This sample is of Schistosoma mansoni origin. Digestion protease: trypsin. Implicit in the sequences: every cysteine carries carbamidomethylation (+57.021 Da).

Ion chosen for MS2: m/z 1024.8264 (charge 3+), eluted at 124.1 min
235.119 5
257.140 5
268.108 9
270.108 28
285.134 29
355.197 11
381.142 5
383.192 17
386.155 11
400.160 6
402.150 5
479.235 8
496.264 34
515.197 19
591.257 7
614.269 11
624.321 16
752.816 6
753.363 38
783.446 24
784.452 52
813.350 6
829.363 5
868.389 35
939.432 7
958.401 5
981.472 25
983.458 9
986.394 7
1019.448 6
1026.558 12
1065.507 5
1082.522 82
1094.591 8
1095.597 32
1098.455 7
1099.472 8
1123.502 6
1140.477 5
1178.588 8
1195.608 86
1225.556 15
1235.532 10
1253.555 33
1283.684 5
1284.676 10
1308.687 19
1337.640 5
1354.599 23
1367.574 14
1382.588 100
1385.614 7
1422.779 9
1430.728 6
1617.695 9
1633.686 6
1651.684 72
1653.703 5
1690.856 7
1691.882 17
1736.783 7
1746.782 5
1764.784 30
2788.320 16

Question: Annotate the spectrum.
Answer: 496.26 -> y4 | 624.32 -> y5 +Q | 753.36 -> y6 +E | 868.39 -> y7 +D | 981.47 -> y8 +L | 1082.52 -> y9 +T | 1195.61 -> y10 +I | 1308.69 -> y11 +I | 1690.86 -> y15 | 2788.32 -> y25 | 285.13 -> b2 +FH | 400.16 -> b3 +D | 986.39 -> b8 | 1140.48 -> b10 +PG | 1253.56 -> b11 +L | 1382.59 -> b12 +E | 1651.68 -> b15 +PGD | 1764.78 -> b16 +L | 939.43 -> b17^2+ +I | 1337.64 -> b24^2+ | 479.24 -> y4-17 | 1065.51 -> y9-17 | 1178.59 -> y10-17 | 1235.53 -> b11-18 | 1633.69 -> b15-18 | 1746.78 -> b16-18 | 257.14 -> a2 | 958.40 -> a8 | 1225.56 -> a11 | 1354.60 -> a12 | 1736.78 -> a16 | 235.12 -> PH internal | 270.11 -> PGD internal | 383.19 -> PGDL internal

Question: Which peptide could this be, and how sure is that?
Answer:
  FHDEGDREPGLEPGDLIITLDEQPHSR (prob. 0.99)

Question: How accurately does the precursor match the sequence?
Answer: We calculate m/z 1024.8268, so the error is -0.4 ppm.